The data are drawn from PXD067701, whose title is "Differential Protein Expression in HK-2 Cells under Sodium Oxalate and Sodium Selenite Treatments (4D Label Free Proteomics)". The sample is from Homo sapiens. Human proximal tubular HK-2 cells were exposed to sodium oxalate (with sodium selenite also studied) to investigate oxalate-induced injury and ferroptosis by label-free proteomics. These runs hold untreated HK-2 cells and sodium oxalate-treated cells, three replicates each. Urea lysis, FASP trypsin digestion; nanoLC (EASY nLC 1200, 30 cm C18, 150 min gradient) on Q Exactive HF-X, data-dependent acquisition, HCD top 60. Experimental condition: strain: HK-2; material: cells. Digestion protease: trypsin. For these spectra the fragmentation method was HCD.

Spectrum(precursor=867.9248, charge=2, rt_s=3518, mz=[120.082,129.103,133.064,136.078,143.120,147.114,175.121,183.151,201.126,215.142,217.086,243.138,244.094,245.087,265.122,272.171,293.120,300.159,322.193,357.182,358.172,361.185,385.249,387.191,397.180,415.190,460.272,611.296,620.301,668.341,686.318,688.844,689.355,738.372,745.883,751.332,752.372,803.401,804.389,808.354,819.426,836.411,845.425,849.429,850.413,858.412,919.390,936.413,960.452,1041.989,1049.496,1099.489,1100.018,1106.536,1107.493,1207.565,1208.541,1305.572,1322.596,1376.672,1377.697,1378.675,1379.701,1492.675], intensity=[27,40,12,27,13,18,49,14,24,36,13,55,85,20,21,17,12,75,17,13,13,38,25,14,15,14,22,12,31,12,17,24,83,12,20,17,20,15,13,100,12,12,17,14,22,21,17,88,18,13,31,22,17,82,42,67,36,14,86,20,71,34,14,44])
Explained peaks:
| m/z | ion |
|---|---|
| 175.121 | y1 +R |
| 361.185 | y3 +GE |
| 751.332 | y6 +MC[Carbamidomethyl]V |
| 808.354 | y7 +G |
| 936.413 | y8 +Q |
| 1049.496 | y9 +L |
| 1106.536 | y10 +G |
| 1207.565 | y11 +T |
| 1322.596 | y12 +D |
| 243.138 | b2 +IE |
| 300.159 | b3 +G |
| 919.390 | y8-NH3 |
| 1305.572 | y12-NH3 |
| 668.341 | b7-H2O |
| 215.142 | a2 |
| 387.191 | internal GLDT |
| 415.190 | internal EGLD |
Interpretation: IEGLDTGLQGMC[Carbamidomethyl]VGER
How sure: 99%
PTMs: carbamidomethylation on C12 | Formula: C70H119N21O26S2 | Monoisotopic mass: 1733.8077 Da | Precursor mass error: +15.8 ppm | From protein: Peptidyl-prolyl cis-trans isomerase FKBP10 (FKBP10, Q96AY3) | Residues whose order the peaks leave open: I1-E2, M11-V13, G14-E15